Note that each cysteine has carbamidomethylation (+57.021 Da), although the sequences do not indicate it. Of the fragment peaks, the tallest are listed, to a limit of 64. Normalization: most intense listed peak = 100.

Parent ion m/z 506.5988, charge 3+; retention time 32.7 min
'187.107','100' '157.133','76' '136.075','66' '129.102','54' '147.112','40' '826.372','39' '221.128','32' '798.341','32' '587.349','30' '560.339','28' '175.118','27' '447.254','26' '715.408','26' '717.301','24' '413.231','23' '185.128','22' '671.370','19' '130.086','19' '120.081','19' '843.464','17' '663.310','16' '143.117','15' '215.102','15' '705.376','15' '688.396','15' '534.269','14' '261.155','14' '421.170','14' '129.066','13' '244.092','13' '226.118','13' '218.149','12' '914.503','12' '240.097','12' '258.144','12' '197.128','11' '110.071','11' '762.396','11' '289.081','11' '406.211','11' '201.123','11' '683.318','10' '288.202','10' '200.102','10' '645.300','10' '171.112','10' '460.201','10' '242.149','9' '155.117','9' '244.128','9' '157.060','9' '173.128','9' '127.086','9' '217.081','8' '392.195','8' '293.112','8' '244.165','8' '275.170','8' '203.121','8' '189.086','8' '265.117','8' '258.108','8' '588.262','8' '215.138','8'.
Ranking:
#1 DKSEQELQLTQAK (0.99)
Elemental formula: C63H108N18O25 | Monoisotopic mass: 1516.7733 Da | Precursor error: +0.8 ppm | Intensity explained: 24% | Bonds covered: 9 of 12 | Observed mass: 1516.775 Da | Order taken from the database: D1-K2, S3-E4, T10-Q11
Matched peaks:
'187.107','100' [unknown] '157.133','76' [unknown] '136.075','66' [unknown] '129.102','54' [y1-H2O] '147.112','40' [y1] '826.372','39' [unknown] '221.128','32' [unknown] '798.341','32' [unknown] '587.349','30' [unknown] '560.339','28' [y5] '175.118','27' [unknown] '447.254','26' [y4] '715.408','26' [unknown] '717.301','24' [b6] '413.231','23' [unknown] '185.128','22' [unknown] '671.370','19' [y6-NH3] '130.086','19' [y1-NH3] '120.081','19' [unknown] '843.464','17' [unknown] '663.310','16' [unknown] '143.117','15' [unknown] '215.102','15' [unknown] '705.376','15' [unknown] '688.396','15' [y6] '534.269','14' [unknown] '261.155','14' [unknown] '421.170','14' [unknown] '129.066','13' [unknown] '244.092','13' [unknown] '226.118','13' [b2-H2O] '218.149','12' [y2] '914.503','12' [unknown] '240.097','12' [unknown] '258.144','12' [unknown] '197.128','11' [unknown] '110.071','11' [unknown] '762.396','11' [unknown] '289.081','11' [unknown] '406.211','11' [unknown] '201.123','11' [y2-NH3] '683.318','10' [unknown] '288.202','10' [unknown] '200.102','10' [unknown] '645.300','10' [unknown] '171.112','10' [unknown] '460.201','10' [b4] '242.149','9' [unknown] '155.117','9' [unknown] '244.128','9' [b2] '157.060','9' [unknown] '173.128','9' [unknown] '127.086','9' [unknown] '217.081','8' [unknown] '392.195','8' [unknown] '293.112','8' [unknown] '244.165','8' [unknown] '275.170','8' [unknown] '203.121','8' [unknown] '189.086','8' [unknown] '265.117','8' [unknown] '258.108','8' [unknown] '588.262','8' [b5] '215.138','8' [unknown].

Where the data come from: The material is from Sparus aurata. The sample: material: skin mucus; treatment: hypoxia. Digestion enzyme: trypsin. The instrument in this experiment was Q Exactive.